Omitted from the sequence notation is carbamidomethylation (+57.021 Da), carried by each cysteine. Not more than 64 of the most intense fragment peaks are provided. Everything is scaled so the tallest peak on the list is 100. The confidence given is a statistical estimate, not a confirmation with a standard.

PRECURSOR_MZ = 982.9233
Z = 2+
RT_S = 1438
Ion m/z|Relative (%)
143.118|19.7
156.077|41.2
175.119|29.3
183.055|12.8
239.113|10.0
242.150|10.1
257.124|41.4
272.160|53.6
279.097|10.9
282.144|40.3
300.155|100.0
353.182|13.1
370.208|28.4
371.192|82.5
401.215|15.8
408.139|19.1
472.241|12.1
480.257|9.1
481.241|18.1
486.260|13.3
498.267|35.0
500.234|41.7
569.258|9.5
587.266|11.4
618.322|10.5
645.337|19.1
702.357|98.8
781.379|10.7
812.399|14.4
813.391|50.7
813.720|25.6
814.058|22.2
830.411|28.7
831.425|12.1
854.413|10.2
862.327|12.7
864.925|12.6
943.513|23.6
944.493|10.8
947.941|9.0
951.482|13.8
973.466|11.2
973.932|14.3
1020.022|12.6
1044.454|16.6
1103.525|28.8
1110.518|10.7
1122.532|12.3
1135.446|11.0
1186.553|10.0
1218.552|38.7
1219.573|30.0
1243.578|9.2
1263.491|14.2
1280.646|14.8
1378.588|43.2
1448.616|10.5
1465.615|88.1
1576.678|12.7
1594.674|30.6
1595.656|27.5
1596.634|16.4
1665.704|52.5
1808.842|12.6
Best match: [Acetyl]-KEAESCDCLQGFQLTH [confident]
Error: -4.3 ppm
Fragment assignments: 143.118 = a1 | 156.077 = y1 | 239.113 = y2-H2O | 242.150 = int LQ | 257.124 = y2 | 272.160 = a2 | 282.144 = b2-H2O | 300.155 = b2 | 353.182 = b3-H2O | 370.208 = y3 | 371.192 = b3 | 472.241 = a4 | 480.257 = y4-H2O | 481.241 = y4-NH3 | 498.267 = y4 | 500.234 = b4 | 569.258 = b5-H2O | 587.266 = b5 | 645.337 = y5 | 702.357 = y6 | 812.399 = y7-H2O | 813.391 = y7-NH3 | 830.411 = y7 | 862.327 = b7 | 943.513 = y8 | 973.932 = precursor-H2O++ | 1103.525 = y9 | 1135.446 = b9 | 1218.552 = y10 | 1263.491 = b10 | 1378.588 = y11 | 1465.615 = y12 | 1594.674 = y13 | 1595.656 = b13 | 1665.704 = y14

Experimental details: Sample origin: Homo sapiens. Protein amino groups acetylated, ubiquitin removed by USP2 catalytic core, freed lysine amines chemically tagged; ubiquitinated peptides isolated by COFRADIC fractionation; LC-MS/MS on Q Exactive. The sample: run type: fraction series; strain: Jurkat; material: cell lysate; extract: ubiquitinated peptides (COFRADIC enrichment); method: Q Exactive. Precursors were fragmented using HCD.